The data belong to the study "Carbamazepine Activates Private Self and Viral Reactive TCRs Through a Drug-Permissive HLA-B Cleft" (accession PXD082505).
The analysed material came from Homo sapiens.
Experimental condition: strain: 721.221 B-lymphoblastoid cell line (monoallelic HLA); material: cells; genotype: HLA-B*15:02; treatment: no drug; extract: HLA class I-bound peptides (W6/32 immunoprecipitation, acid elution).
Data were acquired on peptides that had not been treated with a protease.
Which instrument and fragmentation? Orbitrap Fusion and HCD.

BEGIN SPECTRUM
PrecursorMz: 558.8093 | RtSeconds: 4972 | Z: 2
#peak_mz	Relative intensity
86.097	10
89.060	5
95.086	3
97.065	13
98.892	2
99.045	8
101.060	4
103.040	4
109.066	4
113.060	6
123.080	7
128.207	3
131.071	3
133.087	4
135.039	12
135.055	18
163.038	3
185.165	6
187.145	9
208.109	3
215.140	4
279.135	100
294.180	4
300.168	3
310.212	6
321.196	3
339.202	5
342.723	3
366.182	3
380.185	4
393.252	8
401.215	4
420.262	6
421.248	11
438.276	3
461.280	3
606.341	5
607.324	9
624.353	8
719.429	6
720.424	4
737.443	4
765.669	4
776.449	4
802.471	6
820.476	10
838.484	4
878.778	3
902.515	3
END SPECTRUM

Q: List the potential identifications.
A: QPIVWITPY
Conf.: 99%

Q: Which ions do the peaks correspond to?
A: 86.097 [imm L/I], 187.145 [internal IT-CO], 208.109 [b2-H2O], 215.140 [internal IT], 279.135 [y2], 310.212 [internal PIV], 321.196 [b3-H2O], 339.202 [b3], 380.185 [y3], 420.262 [b4-H2O], 421.248 [b4-NH3], 438.276 [b4], 606.341 [b5-H2O], 607.324 [b5-NH3], 624.353 [b5], 719.429 [b6-H2O], 737.443 [b6], 820.476 [b7-H2O], 838.484 [b7]

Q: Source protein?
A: Pescadillo homolog (PES1, O00541), residues 197 to 205.